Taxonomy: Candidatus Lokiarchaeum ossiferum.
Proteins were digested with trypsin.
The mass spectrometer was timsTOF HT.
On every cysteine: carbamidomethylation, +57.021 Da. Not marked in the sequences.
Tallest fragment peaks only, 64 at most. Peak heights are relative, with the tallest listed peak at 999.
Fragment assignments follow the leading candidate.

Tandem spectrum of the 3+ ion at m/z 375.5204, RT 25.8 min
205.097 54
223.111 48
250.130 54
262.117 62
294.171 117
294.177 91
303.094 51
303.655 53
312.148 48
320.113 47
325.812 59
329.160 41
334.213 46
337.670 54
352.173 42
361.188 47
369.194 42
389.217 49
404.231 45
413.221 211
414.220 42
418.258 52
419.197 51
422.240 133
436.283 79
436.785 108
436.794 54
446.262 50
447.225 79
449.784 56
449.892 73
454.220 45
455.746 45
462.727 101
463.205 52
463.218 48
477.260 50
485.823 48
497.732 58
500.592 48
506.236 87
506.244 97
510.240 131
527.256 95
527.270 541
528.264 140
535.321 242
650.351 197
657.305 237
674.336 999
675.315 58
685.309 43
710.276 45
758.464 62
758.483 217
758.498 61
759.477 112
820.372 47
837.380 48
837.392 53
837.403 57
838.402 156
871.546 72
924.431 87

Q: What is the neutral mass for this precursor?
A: The expression (m/z − 1.00728) × 3 evaluates to 1123.539 Da.

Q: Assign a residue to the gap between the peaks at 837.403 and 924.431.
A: That is a gap of 87.028, so it matches serine (S) (residue mass 87.032).

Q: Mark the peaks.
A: 262.117 (internal-FN) | 329.160 (y5-NH3^2) | 337.670 (y5^2) | 413.221 (y3) | 419.197 (y6^2) | 462.727 (y7^2) | 497.732 (y8-NH3^2) | 506.236 (y8^2) | 510.240 (y4-NH3) | 527.270 (y4) | 657.305 (y5-NH3) | 674.336 (y5) | 820.372 (y6-NH3) | 837.403 (y6) | 924.431 (y7)

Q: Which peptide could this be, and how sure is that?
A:
  LSSYFNTHR, 99%

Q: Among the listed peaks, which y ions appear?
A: y3, y4, y5, y6, y7 and y8.

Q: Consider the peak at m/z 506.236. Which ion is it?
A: The peak at m/z 506.236 is y8^2: the last 8 residues (SSYFNTHR), charge 2+.

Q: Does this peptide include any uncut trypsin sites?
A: Missed sites: 0.

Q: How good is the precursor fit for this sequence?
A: Error in ppm: -1.5 (calculated m/z 375.5210).